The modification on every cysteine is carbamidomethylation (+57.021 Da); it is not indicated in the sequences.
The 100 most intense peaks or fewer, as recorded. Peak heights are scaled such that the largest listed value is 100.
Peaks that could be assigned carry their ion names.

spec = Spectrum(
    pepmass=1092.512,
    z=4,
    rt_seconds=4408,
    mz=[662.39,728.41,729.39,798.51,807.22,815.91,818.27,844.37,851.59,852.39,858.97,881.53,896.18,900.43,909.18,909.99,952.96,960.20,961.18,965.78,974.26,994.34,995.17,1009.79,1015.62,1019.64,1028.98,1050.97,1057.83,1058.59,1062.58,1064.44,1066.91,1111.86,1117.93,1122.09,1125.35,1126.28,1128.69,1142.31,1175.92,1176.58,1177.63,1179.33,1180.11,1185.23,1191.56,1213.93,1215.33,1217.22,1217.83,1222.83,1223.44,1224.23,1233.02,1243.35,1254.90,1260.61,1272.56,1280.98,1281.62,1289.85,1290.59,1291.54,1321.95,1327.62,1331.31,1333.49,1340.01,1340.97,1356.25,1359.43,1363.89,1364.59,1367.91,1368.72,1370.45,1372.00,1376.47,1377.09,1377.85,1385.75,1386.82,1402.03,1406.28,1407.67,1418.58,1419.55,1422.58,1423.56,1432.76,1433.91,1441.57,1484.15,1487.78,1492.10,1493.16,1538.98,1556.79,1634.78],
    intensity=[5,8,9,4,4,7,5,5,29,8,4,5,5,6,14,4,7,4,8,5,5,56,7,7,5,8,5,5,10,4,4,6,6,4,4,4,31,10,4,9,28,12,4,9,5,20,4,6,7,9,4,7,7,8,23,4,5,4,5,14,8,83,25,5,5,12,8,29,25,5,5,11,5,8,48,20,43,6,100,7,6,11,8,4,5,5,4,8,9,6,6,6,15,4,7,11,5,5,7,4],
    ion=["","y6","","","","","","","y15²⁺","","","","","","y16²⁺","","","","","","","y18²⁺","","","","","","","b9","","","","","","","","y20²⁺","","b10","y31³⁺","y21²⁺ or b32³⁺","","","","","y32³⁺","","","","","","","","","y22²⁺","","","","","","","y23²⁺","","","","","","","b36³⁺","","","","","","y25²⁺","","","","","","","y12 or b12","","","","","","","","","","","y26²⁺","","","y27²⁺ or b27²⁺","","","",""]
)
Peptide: LQEESDLELAKETFGVNNTVYGIDAMNPSSRDDFTEFGK
Probability correct: 99%
Modified residues: none
Molecular formula: C189H288N48O69S
Theoretical neutral mass: 4366.0223 Da
Share of listed intensity explained: 38%
Cleavages seen: 14 of 38
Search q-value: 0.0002
Neutral mass: 4366.019 Da

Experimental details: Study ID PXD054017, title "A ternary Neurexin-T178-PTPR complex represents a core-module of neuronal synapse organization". Species in the dataset: Mus musculus and Rattus norvegicus. Recorded for this sample: material: brain membrane fraction; treatment: affinity purification with anti-GBRG2; method: Orbitrap Elite, CID top10. Peptides were generated by digestion with trypsin. Expect fragment mass errors of up to 0.5 m/z.